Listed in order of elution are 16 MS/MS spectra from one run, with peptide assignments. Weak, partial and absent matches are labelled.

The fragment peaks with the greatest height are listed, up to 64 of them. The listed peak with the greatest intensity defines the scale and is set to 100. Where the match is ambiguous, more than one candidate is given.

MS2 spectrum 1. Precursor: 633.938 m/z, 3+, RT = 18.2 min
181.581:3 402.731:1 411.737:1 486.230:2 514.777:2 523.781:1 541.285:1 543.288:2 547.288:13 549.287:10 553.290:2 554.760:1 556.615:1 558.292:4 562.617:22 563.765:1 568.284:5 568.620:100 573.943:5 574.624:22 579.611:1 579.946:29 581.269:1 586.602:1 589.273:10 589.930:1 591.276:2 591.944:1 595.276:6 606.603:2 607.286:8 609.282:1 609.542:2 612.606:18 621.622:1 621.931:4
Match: [+304.2071]-RHSHS[+79.9663]HSPM[+15.9949]S[+79.9663]TR
Assignment confidence: 0.15
Runners-up: [+304.2071]-RHSHS[+79.9663]HS[+79.9663]PM[+15.9949]STR - 0.15; [+304.2071]-RHSHSHS[+79.9663]PM[+15.9949]S[+79.9663]TR - 0.15; [+304.2071]-RHS[+79.9663]HSHSPM[+15.9949]S[+79.9663]TR - 0.15
These differ only in where the modification sits.
Measured neutral mass: 1898.792 Da
What each peak is for the leading candidate: 411.737 b4++ | 563.765 b6++ +S[+79.9663]H | 607.286 b7++ +S | 589.273 y5-H3PO4 | 402.731 b4-H2O++ | 486.230 b5-H2O++ | 514.777 b6-H3PO4++ | 554.760 b6-H2O++ | 558.292 b7-H3PO4++ | 612.606 precursor-CH4SO+++

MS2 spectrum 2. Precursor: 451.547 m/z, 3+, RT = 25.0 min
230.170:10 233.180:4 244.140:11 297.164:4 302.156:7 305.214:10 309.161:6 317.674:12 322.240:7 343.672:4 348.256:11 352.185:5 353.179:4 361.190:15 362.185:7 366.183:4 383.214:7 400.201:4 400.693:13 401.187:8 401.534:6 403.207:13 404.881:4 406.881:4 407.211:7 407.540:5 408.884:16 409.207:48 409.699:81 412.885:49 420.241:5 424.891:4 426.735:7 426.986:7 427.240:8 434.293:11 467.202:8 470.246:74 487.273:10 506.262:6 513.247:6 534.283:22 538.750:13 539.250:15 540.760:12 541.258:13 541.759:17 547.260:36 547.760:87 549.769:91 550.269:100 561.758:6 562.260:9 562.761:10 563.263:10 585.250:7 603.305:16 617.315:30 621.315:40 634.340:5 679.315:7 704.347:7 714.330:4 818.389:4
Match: [+304.2071]-DNSFSRS[+79.9663]R
Assignment confidence: 0.85
PTMs: a TMTpro tag on the N-terminus and phosphorylation on S7 | Measured neutral mass: 1351.619 Da
What each peak is: 585.250 y4 | 467.202 y7++ +NSF | 420.241 b1 +[+304.2071]-D | 534.283 b2 +N | 621.315 b3 +S | 506.262 b6++ +FSR | 244.140 y2-H3PO4 | 487.273 y4-H3PO4 | 634.340 y5-H3PO4 | 317.674 y5-H3PO4++ | 361.190 y6-H3PO4++ | 603.305 b3-H2O | 305.214 whole tag

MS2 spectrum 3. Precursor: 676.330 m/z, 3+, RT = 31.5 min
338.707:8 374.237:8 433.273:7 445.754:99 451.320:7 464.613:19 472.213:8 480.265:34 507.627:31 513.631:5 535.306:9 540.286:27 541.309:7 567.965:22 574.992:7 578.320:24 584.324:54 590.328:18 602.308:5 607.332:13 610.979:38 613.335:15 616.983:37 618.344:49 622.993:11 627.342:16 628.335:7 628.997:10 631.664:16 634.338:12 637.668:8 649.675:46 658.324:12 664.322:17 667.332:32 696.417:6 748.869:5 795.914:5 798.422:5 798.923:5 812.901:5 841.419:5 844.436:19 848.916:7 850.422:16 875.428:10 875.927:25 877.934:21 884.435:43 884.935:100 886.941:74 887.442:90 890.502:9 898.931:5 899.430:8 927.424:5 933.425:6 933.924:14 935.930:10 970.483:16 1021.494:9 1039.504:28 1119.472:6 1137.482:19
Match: [+304.2071]-QSRVDS[+79.9663]K[+304.2071]ETEC[+57.0215]
Assignment confidence: 0.98
PTMs: a TMTpro tag on the N-terminus, phosphorylation on S6, a TMTpro tag on K7 and carbamidomethylation on C11 | Measured neutral mass: 2025.968 Da
What each peak is: 970.483 y5 | 1137.482 y6 +S[+79.9663] | 433.273 b1 +[+304.2071]-Q | 338.707 b3++ +SR | 890.502 b5 +VD | 445.754 b5++ | 1119.472 y6-H2O | 748.869 y10-H3PO4++ | 480.265 b6-H3PO4++ | 696.417 b7-H3PO4++

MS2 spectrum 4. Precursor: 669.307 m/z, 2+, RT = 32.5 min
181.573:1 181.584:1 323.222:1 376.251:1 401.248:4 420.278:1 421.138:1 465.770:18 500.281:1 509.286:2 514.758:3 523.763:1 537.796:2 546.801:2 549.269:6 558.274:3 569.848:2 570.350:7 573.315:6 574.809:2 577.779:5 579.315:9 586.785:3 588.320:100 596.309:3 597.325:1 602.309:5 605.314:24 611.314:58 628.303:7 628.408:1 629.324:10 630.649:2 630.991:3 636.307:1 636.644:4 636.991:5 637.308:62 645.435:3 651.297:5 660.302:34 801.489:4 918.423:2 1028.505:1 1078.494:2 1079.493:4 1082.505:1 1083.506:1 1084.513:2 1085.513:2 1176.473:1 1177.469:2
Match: [+304.2071]-ALRSS[+79.9663]ESGM[+15.9949]
Assignment confidence: 0.70
Runners-up: [+304.2071]-ALRS[+79.9663]SESGM[+15.9949] - 0.30
These differ only in where the modification sits.
Measured neutral mass: 1336.599 Da
What each peak is for the leading candidate: 376.251 b1 +[+304.2071]-A | 645.435 b3 +LR | 1028.505 b6 +SS[+79.9663]E | 514.758 b6++ | 558.274 b7++ +S | 586.785 b8++ +G | 421.138 y4-H2O | 628.408 b3-NH3 | 801.489 b5-H3PO4 | 401.248 b5-H3PO4++ | 465.770 b6-H3PO4++ | 509.286 b7-H3PO4++ | 549.269 b7-H2O++ | 537.796 b8-H3PO4++ | 577.779 b8-H2O++ | 637.308 precursor-CH4SO++ | 660.302 precursor-H2O++

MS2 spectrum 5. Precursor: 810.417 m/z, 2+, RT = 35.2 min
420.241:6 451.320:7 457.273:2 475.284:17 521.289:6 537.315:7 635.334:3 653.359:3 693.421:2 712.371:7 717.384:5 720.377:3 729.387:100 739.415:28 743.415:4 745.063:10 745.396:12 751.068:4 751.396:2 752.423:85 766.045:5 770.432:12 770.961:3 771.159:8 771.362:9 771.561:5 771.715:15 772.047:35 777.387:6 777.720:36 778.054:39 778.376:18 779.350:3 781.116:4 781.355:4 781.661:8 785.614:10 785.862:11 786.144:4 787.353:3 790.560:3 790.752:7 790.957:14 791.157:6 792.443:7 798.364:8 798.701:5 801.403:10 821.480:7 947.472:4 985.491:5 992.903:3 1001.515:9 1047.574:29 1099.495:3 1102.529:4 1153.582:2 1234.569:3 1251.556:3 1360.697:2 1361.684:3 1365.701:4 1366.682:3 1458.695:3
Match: [+304.2071]-TS[+79.9663]PEGAQNK[+304.2071]
Assignment confidence: 0.75
Runners-up: [+304.2071]-T[+79.9663]SPEGAQNK[+304.2071] - 0.10
These differ only in where the modification sits.
Measured neutral mass: 1618.819 Da
What each peak is for the leading candidate: 451.320 y1 +K[+304.2071] | 693.421 y3 +QN | 821.480 y5 +GA | 1047.574 y7 +PE | 475.284 b2-H3PO4 | 781.355 b4-H2O | 801.403 precursor-H2O++

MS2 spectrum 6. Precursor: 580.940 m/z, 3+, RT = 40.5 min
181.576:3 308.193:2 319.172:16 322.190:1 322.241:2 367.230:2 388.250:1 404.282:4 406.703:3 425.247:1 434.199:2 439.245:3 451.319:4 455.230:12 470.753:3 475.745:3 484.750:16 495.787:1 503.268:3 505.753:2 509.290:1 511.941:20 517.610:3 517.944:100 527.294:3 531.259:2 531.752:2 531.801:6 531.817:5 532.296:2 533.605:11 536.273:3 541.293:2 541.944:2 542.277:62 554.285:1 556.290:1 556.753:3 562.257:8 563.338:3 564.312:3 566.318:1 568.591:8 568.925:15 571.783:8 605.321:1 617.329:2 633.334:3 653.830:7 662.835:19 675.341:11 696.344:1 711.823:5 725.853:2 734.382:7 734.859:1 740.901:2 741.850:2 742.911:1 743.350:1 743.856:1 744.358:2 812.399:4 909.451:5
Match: [+304.2071]-VC[+57.0215]S[+79.9663]TPHIQDGSR
Assignment confidence: 0.85
Runners-up: [+304.2071]-VC[+57.0215]ST[+79.9663]PHIQDGSR - 0.15
These differ only in where the modification sits.
PTMs: a TMTpro tag on the N-terminus, carbamidomethylation on C2 and phosphorylation on S3 | Measured neutral mass: 1739.798 Da
What each peak is for the leading candidate: 319.172 y3 +GSR | 434.199 y4 +D | 562.257 y5 +Q | 675.341 y6 +I | 812.399 y7 +H | 406.703 y7++ | 909.451 y8 +P | 455.230 y8++ | 505.753 y9++ +T | 404.282 b1 +[+304.2071]-V | 564.312 b2 +C[+57.0215] | 711.823 b9++ | 633.334 b3-H3PO4 | 734.382 b4-H3PO4 | 484.750 b6-H3PO4++ | 541.293 b7-H3PO4++ | 605.321 b8-H3PO4++ | 662.835 b9-H3PO4++ | 734.859 b11-H3PO4++

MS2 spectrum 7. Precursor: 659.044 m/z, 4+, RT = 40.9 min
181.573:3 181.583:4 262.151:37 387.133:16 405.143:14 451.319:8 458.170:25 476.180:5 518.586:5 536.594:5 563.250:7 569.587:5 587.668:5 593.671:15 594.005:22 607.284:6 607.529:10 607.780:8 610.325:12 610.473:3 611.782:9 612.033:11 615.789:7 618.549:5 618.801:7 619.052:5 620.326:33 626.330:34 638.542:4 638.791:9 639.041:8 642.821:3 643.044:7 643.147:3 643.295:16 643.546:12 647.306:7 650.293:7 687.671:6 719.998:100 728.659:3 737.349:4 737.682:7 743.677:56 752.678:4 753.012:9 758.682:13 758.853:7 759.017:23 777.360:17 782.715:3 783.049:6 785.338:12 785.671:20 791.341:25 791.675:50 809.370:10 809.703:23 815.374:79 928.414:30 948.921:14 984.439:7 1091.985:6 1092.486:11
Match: [+42.0106]-M[+15.9949]NTAPSRPS[+79.9663]PTRRDPYSFGDSR
Assignment confidence: 0.50
Runners-up: [+42.0106]-M[+15.9949]NTAPS[+79.9663]RPSPTRRDPYSFGDSR - 0.15; [+42.0106]-M[+15.9949]NTAPSRPSPTRRDPYS[+79.9663]FGDSR - 0.10; [+42.0106]-M[+15.9949]NTAPSRPSPT[+79.9663]RRDPYSFGDSR - 0.10
These differ only in where the modification sits.
Measured neutral mass: 2632.147 Da
What each peak is for the leading candidate: 262.151 y2 +SR | 928.414 y8 | 518.586 y13+++ | 719.998 y18+++ | 743.677 y19+++ +A | 777.360 y20+++ +T | 815.374 y21+++ +N | 611.782 y21++++ | 405.143 b3 +[+42.0106]-M[+15.9949]NT | 476.180 b4 +A | 791.341 b20+++ | 650.293 y6-H2O | 387.133 b3-H2O | 458.170 b4-H2O | 643.044 precursor-CH4SO++++ | 612.033 y21++++ M+1 | 643.295 precursor-CH4SO++++ M+1 | 643.546 precursor-CH4SO++++ M+2 | 791.675 b20+++ M+1

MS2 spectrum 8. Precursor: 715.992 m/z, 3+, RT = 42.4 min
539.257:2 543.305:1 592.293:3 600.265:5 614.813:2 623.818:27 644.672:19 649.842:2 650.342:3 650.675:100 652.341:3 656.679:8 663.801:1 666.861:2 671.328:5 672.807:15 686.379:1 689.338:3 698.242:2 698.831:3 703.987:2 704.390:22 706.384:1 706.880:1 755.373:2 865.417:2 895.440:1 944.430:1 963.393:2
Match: [+304.2071]-SGTAT[+79.9663]PQRSGS[+79.9663]ISNYR
Assignment confidence: 0.35
Runners-up: [+304.2071]-SGTAT[+79.9663]PQRS[+79.9663]GSISNYR - 0.30; [+304.2071]-S[+79.9663]GTATPQRSGS[+79.9663]ISNYR - 0.10; [+304.2071]-S[+79.9663]GTATPQRS[+79.9663]GSISNYR - 0.10
These differ only in where the modification sits.
Measured neutral mass: 2144.954 Da
What each peak is for the leading candidate: 539.257 y4 | 652.341 y5 +I | 963.393 y8 +SGS[+79.9663] | 672.807 y11++ +PQR | 592.293 b8++ | 865.417 y8-H3PO4 | 623.818 y11-H3PO4++ | 663.801 y11-H2O++ | 704.390 b5-H3PO4 | 543.305 b8-H3PO4++ | 698.831 b11-H3PO4++ | 755.373 b12-H3PO4++

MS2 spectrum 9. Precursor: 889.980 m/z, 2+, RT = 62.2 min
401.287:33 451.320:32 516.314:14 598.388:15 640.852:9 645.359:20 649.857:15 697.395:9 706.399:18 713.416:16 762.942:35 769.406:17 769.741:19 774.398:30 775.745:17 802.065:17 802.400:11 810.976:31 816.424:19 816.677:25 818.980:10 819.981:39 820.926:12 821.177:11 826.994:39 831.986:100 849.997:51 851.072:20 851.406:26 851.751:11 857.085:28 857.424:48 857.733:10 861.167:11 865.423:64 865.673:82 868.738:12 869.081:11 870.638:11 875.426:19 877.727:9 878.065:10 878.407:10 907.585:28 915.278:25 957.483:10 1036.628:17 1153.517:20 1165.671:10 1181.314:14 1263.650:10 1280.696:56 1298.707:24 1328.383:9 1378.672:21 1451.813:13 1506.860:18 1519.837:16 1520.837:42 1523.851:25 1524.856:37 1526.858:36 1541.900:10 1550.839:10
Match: [+304.2071]-SK[+304.2071]T[+79.9663]EEDILR
Assignment confidence: 0.80
Runners-up: [+304.2071]-S[+79.9663]K[+304.2071]TEEDILR - 0.20
These differ only in where the modification sits.
Measured neutral mass: 1777.945 Da
What each peak is for the leading candidate: 401.287 y3 +ILR | 516.314 y4 +D | 645.359 y5 +E | 774.398 y6 +E | 1263.650 b5 | 1378.672 b6 +D | 907.585 b3-H3PO4 | 1036.628 b4-H3PO4 | 1165.671 b5-H3PO4 | 1280.696 b6-H3PO4 | 640.852 b6-H3PO4++ | 697.395 b7-H3PO4++ | 1506.860 b8-H3PO4

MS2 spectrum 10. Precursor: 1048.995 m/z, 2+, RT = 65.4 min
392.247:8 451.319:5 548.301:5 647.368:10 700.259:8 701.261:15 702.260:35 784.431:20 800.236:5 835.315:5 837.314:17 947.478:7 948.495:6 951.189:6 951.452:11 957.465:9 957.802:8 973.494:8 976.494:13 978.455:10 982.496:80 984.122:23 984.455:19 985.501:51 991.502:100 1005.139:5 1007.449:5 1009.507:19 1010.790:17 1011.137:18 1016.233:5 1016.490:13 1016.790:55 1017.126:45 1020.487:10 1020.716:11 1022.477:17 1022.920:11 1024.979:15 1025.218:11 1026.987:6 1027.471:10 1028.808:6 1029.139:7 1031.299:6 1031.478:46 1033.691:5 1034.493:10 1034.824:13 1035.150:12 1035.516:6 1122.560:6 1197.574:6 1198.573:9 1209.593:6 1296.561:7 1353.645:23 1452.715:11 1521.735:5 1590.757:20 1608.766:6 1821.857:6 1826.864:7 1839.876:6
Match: [+304.2071]-SSS[+79.9663]VGSSSSYPISSAGPR
Assignment confidence: 0.40
Runners-up: [+304.2071]-SS[+79.9663]SVGSSSSYPISSAGPR - 0.25; [+304.2071]-SSSVGS[+79.9663]SSSYPISSAGPR - 0.15
These differ only in where the modification sits.
Measured neutral mass: 2095.975 Da
What each peak is for the leading candidate: 784.431 y8 | 947.478 y9 +Y | 392.247 b1 +[+304.2071]-S | 548.301 b3-H3PO4 | 647.368 b4-H3PO4

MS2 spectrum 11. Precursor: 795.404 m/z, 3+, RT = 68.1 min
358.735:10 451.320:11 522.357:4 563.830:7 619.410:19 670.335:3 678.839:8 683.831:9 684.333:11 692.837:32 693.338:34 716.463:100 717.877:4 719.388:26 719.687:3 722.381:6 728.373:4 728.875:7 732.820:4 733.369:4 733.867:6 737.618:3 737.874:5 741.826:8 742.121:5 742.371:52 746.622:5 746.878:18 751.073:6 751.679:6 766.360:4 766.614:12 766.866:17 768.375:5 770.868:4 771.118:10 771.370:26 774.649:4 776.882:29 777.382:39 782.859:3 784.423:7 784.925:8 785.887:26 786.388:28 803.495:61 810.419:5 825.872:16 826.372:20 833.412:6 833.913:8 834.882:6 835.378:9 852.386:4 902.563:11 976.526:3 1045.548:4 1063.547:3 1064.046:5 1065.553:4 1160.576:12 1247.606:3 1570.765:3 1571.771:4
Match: [+304.2071]-AEVDGSLS[+79.9663]DSHVSPPAK[+304.2071]
Assignment confidence: 0.60
Runners-up: [+304.2071]-AEVDGSLSDS[+79.9663]HVSPPAK[+304.2071] - 0.20; [+304.2071]-AEVDGS[+79.9663]LSDSHVSPPAK[+304.2071] - 0.20
These differ only in where the modification sits.
Measured neutral mass: 2383.190 Da
What each peak is for the leading candidate: 451.320 y1 +K[+304.2071] | 522.357 y2 +A | 619.410 y3 +P | 716.463 y4 +P | 358.735 y4++ | 803.495 y5 +S | 902.563 y6 +V | 563.830 y8++ +SH | 833.412 y13++ | 719.388 b4 | 976.526 b7 +GSL | 741.826 b11++ | 834.882 b13++ +VS | 784.423 y13-H3PO4++ | 1045.548 b8-H3PO4 | 1160.576 b9-H3PO4 | 1247.606 b10-H3PO4 | 692.837 b11-H3PO4++ | 732.820 b11-H2O++ | 742.371 b12-H3PO4++ | 1570.765 b13-H3PO4 | 785.887 b13-H3PO4++ | 825.872 b13-H2O++ | 693.338 b11-H3PO4++ M+1 | 784.925 y13-H3PO4++ M+1 | 786.388 b13-H3PO4++ M+1 | 826.372 b13-H2O++ M+1 | 833.913 y13++ M+1 | 835.378 b13++ M+1 | 1571.771 b13-H3PO4 M+1

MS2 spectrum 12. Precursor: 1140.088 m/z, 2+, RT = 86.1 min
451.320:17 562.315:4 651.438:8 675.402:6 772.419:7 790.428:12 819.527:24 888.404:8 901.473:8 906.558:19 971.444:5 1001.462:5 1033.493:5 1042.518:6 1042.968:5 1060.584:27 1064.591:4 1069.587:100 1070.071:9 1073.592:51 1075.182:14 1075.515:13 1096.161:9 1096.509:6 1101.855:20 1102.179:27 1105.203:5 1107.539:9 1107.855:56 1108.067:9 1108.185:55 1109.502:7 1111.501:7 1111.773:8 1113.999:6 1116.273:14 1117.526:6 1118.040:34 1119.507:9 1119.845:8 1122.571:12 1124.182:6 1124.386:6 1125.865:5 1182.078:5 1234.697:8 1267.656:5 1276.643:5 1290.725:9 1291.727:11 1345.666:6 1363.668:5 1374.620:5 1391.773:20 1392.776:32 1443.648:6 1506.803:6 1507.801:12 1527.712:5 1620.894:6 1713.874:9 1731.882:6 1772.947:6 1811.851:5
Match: [+304.2071]-STS[+79.9663]IDTGPTESPASLK[+304.2071]
Assignment confidence: 0.45
Runners-up: [+304.2071]-S[+79.9663]TSIDTGPTESPASLK[+304.2071] - 0.40; [+304.2071]-ST[+79.9663]SIDTGPTESPASLK[+304.2071] - 0.15
These differ only in where the modification sits.
Measured neutral mass: 2278.161 Da
What each peak is for the leading candidate: 451.320 y1 +K[+304.2071] | 651.438 y3 +SL | 819.527 y5 +PA | 906.558 y6 +S | 1290.725 y10 | 1391.773 y11 +T | 1506.803 y12 +D | 888.404 b5 | 562.315 b3-H3PO4 | 675.402 b4-H3PO4 | 790.428 b5-H3PO4 | 971.444 b6-H2O | 1291.727 y10 M+1 | 1392.776 y11 M+1

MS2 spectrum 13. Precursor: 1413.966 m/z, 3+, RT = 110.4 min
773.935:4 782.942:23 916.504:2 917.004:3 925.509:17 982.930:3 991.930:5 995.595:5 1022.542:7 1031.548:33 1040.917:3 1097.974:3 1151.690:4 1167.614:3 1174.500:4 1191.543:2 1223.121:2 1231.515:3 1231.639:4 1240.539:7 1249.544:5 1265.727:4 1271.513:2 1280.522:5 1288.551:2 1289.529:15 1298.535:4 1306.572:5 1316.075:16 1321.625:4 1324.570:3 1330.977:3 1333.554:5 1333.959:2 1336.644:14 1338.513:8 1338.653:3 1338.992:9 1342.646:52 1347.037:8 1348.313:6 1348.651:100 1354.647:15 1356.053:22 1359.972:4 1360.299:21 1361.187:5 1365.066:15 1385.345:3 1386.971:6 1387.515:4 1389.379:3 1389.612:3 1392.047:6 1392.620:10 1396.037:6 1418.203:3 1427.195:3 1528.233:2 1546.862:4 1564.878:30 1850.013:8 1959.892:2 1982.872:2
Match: [+304.2071]-AS[+79.9663]STGTES[+79.9663]SDDFEERDPDLGDGIENGVGSPFRK[+304.2071]
Assignment confidence: 0.15
Runners-up: [+304.2071]-ASS[+79.9663]TGTES[+79.9663]SDDFEERDPDLGDGIENGVGSPFRK[+304.2071] - 0.15; [+304.2071]-AS[+79.9663]S[+79.9663]TGTESSDDFEERDPDLGDGIENGVGSPFRK[+304.2071] - 0.10; [+304.2071]-AS[+79.9663]STGT[+79.9663]ESSDDFEERDPDLGDGIENGVGSPFRK[+304.2071] - 0.05
These differ only in where the modification sits.
Measured neutral mass: 4238.876 Da
What each peak is for the leading candidate: 995.595 y6 | 1151.690 y8 +GV | 1265.727 y9 +N | 1564.878 y12 +GIE | 782.942 y12++ | 1850.013 y15 +LGD | 925.509 y15++ | 1031.548 y17++ +PD | 1231.639 y20++ +ERD | 1427.195 y23++ +DFE | 1528.233 y25++ +SD | 1338.513 b21++ | 1546.862 y12-H2O | 773.935 y12-H2O++ | 916.504 y15-H2O++ | 917.004 y15-NH3++ | 1022.542 y17-H2O++ | 1223.121 y20-NH3++ | 1361.187 y22-NH3++ | 1418.203 y23-H2O++ | 1174.500 b9-H3PO4 | 1289.529 b10-H3PO4 | 1040.917 b16-H3PO4++

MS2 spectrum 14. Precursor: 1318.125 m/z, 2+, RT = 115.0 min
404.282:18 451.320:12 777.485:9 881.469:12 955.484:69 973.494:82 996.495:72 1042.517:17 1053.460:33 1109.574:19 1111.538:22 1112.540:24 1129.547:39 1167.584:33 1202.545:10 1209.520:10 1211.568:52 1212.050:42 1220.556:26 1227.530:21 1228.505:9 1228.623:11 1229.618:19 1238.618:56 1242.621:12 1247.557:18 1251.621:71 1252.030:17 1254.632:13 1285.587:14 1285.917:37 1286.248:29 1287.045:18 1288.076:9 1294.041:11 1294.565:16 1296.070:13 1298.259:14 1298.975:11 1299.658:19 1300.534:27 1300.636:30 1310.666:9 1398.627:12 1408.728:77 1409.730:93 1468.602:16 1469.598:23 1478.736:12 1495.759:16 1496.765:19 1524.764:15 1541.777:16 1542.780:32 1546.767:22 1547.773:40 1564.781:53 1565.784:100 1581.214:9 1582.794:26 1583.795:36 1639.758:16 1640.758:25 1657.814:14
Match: [+304.2071]-VFSGGEDLEAVSSPPTS[+79.9663]ESLSR
Assignment confidence: 0.25
Runners-up: [+304.2071]-VFSGGEDLEAVSSPPTSES[+79.9663]LSR - 0.25; [+304.2071]-VFSGGEDLEAVSSPPTSESLS[+79.9663]R - 0.25; [+304.2071]-VFSGGEDLEAVSSPPT[+79.9663]SESLSR - 0.10
These differ only in where the modification sits.
Measured neutral mass: 2634.235 Da
What each peak is for the leading candidate: 1053.460 y9 | 1227.530 y11 +SS | 1639.758 y15 | 404.282 b1 +[+304.2071]-V | 881.469 b6 | 996.495 b7 +D | 1109.574 b8 +L | 1238.618 b9 +E | 1408.728 b11 +AV | 1495.759 b12 +S | 1582.794 b13 +S | 955.484 y9-H3PO4 | 1042.517 y10-H3PO4 | 1129.547 y11-H3PO4 | 1209.520 y11-H2O | 1228.623 y12-H3PO4 | 1299.658 y13-H3PO4 | 1541.777 y15-H3PO4 | 1564.781 b13-H2O | 1409.730 b11 M+1 | 1496.765 b12 M+1 | 1583.795 b13 M+1 | 1640.758 y15 M+1

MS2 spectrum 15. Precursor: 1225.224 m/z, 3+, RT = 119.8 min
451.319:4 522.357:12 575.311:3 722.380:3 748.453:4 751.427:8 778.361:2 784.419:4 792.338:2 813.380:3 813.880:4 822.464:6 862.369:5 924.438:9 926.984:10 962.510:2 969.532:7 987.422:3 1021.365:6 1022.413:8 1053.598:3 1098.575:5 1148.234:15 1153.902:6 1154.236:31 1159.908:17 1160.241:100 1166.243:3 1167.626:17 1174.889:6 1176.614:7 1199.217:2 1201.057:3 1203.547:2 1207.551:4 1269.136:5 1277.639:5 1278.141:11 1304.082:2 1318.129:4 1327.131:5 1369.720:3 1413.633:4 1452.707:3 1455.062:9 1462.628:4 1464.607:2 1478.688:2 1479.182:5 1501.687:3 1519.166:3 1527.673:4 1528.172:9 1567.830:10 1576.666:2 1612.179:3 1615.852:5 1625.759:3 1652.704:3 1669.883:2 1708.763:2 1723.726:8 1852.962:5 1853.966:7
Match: [+304.2071]-S[+79.9663]NSFSDEREFS[+79.9663]APSTPTGTLEFAGGDAK[+304.2071]
Assignment confidence: 0.45
Runners-up: [+304.2071]-SNS[+79.9663]FSDEREFS[+79.9663]APSTPTGTLEFAGGDAK[+304.2071] - 0.40; [+304.2071]-SNSFS[+79.9663]DEREFS[+79.9663]APSTPTGTLEFAGGDAK[+304.2071] - 0.10
These differ only in where the modification sits.
Measured neutral mass: 3672.650 Da
What each peak is for the leading candidate: 451.319 y1 +K[+304.2071] | 522.357 y2 +A | 751.427 y5 +GGD | 822.464 y6 +A | 969.532 y7 +F | 1098.575 y8 +E | 1369.720 y11 +GTL | 1567.830 y13 +PT | 784.419 y13++ | 1852.962 y16 +PST | 926.984 y16++ | 962.510 y17++ +A | 1022.413 b6 | 792.338 b10++ | 1576.666 b26++ | 1612.179 b27++ +A | 1277.639 y22-H3PO4++ | 575.311 b3-H3PO4 | 722.380 b4-H3PO4 | 924.438 b6-H3PO4 | 1652.704 b11-H3PO4 | 1723.726 b12-H3PO4 | 862.369 b12-H3PO4++ | 1304.082 b21-H3PO4++ | 1527.673 b26-H3PO4++ | 1278.141 y22-H3PO4++ M+1 | 1528.172 b26-H3PO4++ M+1 | 1853.966 y16 M+1

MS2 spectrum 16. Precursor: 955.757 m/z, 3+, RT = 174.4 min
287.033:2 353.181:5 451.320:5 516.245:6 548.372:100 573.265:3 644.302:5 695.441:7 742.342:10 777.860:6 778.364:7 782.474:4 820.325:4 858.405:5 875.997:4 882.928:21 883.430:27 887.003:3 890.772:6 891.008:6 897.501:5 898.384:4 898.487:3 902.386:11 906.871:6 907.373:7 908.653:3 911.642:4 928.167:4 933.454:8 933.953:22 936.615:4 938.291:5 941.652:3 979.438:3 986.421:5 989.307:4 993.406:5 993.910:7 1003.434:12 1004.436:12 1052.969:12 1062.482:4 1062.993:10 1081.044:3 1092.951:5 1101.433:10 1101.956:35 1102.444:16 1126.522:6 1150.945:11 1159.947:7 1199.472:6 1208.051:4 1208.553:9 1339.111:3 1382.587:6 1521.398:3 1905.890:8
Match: [+42.0106]-S[+79.9663]LQYGAEETPLAGS[+79.9663]YGAADSFPK[+304.2071]
Assignment confidence: 0.80
Runners-up: [+42.0106]-S[+79.9663]LQYGAEETPLAGSY[+79.9663]GAADSFPK[+304.2071] - 0.15
These differ only in where the modification sits.
Measured neutral mass: 2864.249 Da
What each peak is for the leading candidate: 451.320 y1 +K[+304.2071] | 548.372 y2 +P | 695.441 y3 +F | 782.474 y4 +S | 897.501 y5 +D | 742.342 y11++ | 777.860 y12++ +A | 882.928 y14++ +PL | 933.454 y15++ +T | 1126.522 y19++ | 1208.051 y20++ +Y | 1382.587 b12 | 353.181 b3-H3PO4 | 516.245 b4-H3PO4 | 573.265 b5-H3PO4 | 644.302 b6-H3PO4 | 902.386 b8-H3PO4 | 1003.434 b9-H3PO4 | 778.364 y12++ M+1 | 883.430 y14++ M+1 | 1004.436 b9-H3PO4 M+1 | 1208.553 y20++ M+1

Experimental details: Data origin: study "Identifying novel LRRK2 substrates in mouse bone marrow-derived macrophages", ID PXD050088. Sample organism: Mus musculus. The study asks how the Parkinson's disease-linked LRRK2 G2019S variant, and a kinase-dead D1994A mutant, change LRRK2 substrate phosphorylation in mouse bone marrow-derived macrophages after lysosomal damage. Wild-type and mutant macrophages, untreated or treated with LLOMe, were compared by TMTpro 16-plex proteomics and phosphoproteomics with four replicates per condition. Experimental condition: material: bone marrow-derived macrophages. Peptides were produced with trypsin as the protease. Recorded with CID fragmentation (instrument: Orbitrap Eclipse).